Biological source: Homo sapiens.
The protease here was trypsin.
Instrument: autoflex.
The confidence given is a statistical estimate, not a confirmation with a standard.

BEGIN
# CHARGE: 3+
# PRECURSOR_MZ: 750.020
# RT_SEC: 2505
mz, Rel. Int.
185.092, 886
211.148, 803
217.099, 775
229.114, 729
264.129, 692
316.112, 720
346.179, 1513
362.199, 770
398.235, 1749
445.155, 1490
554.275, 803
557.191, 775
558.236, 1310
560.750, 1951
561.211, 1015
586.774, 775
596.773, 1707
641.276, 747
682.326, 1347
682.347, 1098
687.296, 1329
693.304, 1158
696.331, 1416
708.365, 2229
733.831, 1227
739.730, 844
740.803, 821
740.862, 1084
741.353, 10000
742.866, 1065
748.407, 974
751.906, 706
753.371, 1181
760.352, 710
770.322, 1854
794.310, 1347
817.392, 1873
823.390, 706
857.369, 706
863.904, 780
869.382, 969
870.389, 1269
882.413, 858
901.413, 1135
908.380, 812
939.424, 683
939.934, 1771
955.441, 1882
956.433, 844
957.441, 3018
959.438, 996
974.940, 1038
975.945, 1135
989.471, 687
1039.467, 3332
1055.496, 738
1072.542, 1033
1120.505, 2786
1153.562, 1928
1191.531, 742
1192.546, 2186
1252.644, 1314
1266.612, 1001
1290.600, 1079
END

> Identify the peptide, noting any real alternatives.
AVEADEELTVAYGYDHSPPGK
Confidence: 99%

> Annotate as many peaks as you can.
316.11 -> EAD internal | 398.24 -> y4 | 445.16 -> EADE internal | 560.75 -> y10(2+) | 696.33 -> y13(2+) | 817.39 -> y15(2+) | 857.37 -> b8 | 882.41 -> y8-H2O | 939.42 -> y17(2+) | 957.44 -> y9 | 974.94 -> y18(2+) | 1039.47 -> y19(2+) | 1120.51 -> y10 | 1191.53 -> y11 | 1290.60 -> y12
Looks chimeric with: M[Oxidation]VVVVSDDYLQSK, charge 2, m/z 749.86; its peaks: 346.18 -> b3 | 362.20 -> y3 | 753.37 -> y6 | 1153.56 -> y10